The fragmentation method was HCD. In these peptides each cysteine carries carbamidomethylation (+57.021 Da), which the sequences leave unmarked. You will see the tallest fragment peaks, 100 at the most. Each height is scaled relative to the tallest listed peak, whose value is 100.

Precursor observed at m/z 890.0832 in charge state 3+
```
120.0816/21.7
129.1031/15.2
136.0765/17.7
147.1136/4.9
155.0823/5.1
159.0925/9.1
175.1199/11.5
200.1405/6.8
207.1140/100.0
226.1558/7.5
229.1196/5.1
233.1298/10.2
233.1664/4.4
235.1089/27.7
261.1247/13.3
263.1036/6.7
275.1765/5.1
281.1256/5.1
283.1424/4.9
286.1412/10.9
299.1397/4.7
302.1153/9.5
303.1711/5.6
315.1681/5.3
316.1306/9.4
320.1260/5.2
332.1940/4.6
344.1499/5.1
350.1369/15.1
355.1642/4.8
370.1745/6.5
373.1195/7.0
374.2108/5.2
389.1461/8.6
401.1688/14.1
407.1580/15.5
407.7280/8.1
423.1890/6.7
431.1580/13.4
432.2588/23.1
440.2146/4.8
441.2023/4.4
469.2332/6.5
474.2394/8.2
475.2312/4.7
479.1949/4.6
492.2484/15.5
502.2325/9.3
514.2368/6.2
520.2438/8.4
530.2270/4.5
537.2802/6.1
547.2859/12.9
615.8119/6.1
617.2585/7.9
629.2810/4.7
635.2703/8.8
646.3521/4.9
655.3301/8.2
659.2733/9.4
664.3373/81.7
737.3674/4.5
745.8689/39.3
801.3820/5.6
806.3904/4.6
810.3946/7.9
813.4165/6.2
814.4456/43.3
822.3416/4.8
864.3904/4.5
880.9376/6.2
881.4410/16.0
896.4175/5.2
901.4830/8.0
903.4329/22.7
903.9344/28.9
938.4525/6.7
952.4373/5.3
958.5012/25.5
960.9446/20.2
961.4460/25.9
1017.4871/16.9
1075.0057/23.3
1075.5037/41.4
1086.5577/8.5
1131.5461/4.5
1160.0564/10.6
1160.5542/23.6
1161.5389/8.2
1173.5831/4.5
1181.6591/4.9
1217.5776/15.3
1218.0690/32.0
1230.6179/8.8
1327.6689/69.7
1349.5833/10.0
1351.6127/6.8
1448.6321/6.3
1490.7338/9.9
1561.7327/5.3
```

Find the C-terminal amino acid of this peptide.
The residue is arginine (R).

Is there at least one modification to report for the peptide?
No modification to report.

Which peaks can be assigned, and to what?
| m/z | ion |
|---|---|
| 175.1199 | y1 +R |
| 432.2588 | y3 +KE |
| 547.2859 | y4 +D |
| 646.3521 | y5 +V |
| 814.4456 | y7 +PA |
| 407.7280 | y7²⁺ |
| 901.4830 | y8 +S |
| 958.5012 | y9 +G |
| 1086.5577 | y10 +Q |
| 1173.5831 | y11 +S |
| 1230.6179 | y12 +G |
| 615.8119 | y12²⁺ |
| 1327.6689 | y13 +P |
| 664.3373 | y13²⁺ |
| 1490.7338 | y14 +Y |
| 745.8689 | y14²⁺ |
| 810.3946 | y15²⁺ +E |
| 903.4329 | y16²⁺ +W |
| 960.9446 | y17²⁺ +D |
| 1017.4871 | y18²⁺ +L |
| 1075.0057 | y19²⁺ +D |
| 1131.5461 | y20²⁺ +L |
| 1160.0564 | y21²⁺ +G |
| 1217.5776 | y22²⁺ +D |
| 235.1089 | b2 +SF |
| 350.1369 | b3 +D |
| 407.1580 | b4 +G |
| 520.2438 | b5 +L |
| 635.2703 | b6 +D |
| 315.1681 | y5-NH3²⁺ |
| 655.3301 | y13-H2O²⁺ |
| 801.3820 | y15-H2O²⁺ |
| 952.4373 | y17-NH3²⁺ |
| 389.1461 | b4-H2O |
| 502.2325 | b5-H2O |
| 617.2585 | b6-H2O |
| 207.1140 | a2 |
| 492.2484 | a5 |
| 155.0823 | int(PG) |
| 229.1196 | int(LD) |
| 233.1298 | int(YP-CO) |
| 261.1247 | int(YP) |
| 263.1036 | int(FD) |
| 286.1412 | int(DGL) |
| 302.1153 | int(DW) |
| 316.1306 | int(WE) |
| 320.1260 | int(FDG) |
| 344.1499 | int(DLD) |
| 370.1745 | int(PGSQ) |
| 401.1688 | int(DGLD) |
| 431.1580 | int(DWE) |
| 479.1949 | int(WEY) |
| 530.2270 | int(DLDW) |
| 120.0816 | immonium F |
| 136.0765 | immonium Y |
| 159.0925 | immonium W |
| 903.9344 | y16²⁺+i |
| 961.4460 | y17²⁺+i |
| 1075.5037 | y19²⁺+i |
| 1160.5542 | y21²⁺+i |
| 1218.0690 | y22²⁺+i |

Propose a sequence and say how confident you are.
SFDGLDLDWEYPGSQGSPAVDKER [99%]

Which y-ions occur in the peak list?
y1, y3, y4, y5, y7, y8, y9, y10, y11, y12, y13, y14, y15, y16, y17, y18, y19, y20, y21 and y22.

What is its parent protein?
Chitotriosidase-1 (CHIT1, Q13231), residues 131 to 154.

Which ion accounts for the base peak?
The peak at m/z 207.1140 comes from a2, that is, the first 2 residues (SF), charge 1+, minus CO.

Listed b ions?
b2, b3, b4, b5 and b6.